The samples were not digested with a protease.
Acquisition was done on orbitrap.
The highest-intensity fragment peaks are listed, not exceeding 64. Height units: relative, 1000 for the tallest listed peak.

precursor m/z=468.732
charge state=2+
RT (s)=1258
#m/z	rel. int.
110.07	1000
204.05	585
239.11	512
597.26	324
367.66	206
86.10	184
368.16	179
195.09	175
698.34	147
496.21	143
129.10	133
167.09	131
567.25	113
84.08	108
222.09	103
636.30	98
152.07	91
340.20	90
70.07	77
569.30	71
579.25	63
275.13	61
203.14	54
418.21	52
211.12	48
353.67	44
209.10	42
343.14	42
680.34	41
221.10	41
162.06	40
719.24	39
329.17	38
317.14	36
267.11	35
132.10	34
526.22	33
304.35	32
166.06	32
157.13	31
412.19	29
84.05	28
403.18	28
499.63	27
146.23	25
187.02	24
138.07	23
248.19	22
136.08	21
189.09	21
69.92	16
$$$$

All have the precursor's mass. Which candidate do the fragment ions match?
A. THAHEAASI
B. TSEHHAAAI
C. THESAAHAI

C, that is, THESAAHAI. Matched b and y fragment ions: 5 for A, 6 for B and 12 for C.

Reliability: very high
Peaks accounted for:
y1	132.10
y2	203.14
y3	340.20
y6	569.30
y7	698.34
y8++	418.21
b2	239.11
b3	368.16
b5	526.22
b6	597.26
b7++	367.66
b8++	403.18
y7-H2O	680.34
b2-H2O	221.10
b6-H2O	579.25
a2	211.12
internal-AH	209.10
internal-HE	267.11
immonium E-H2O	84.05
immonium L/I	86.10
immonium H	110.07